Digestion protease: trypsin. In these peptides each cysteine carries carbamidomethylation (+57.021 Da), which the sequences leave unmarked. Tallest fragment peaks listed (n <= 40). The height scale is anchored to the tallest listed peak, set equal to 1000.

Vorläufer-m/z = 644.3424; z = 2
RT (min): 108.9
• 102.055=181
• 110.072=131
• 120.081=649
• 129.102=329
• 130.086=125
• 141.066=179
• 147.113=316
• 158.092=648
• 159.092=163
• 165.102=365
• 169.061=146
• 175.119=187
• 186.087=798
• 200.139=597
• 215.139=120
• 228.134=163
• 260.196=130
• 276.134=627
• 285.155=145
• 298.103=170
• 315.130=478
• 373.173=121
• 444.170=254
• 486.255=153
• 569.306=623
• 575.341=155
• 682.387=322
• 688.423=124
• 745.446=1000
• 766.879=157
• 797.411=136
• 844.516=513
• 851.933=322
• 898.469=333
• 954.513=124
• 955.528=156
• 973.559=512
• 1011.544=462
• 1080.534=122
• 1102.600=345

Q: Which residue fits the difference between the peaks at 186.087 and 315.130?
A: The residue matching the gap of 129.043 is glutamate (E), residue mass 129.043.

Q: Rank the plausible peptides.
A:
- NAEEVGLSDIIK - 0.99

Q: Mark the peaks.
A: {"102.055": "imm(E)", "129.102": "y1-H2O", "130.086": "y1-NH3", "147.113": "y1", "158.092": "a2", "169.061": "b2-NH3", "186.087": "b2", "260.196": "y2", "298.103": "b3-NH3", "315.130": "b3", "373.173": "internal-GLSD", "444.170": "b4", "575.341": "y5", "688.423": "y6", "745.446": "y7", "844.516": "y8", "973.559": "y9", "1102.600": "y10"}

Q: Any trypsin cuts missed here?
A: No missed sites.

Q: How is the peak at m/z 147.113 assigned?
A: The peak at m/z 147.113 belongs to y1, i.e. the last residue (K), charge 1+.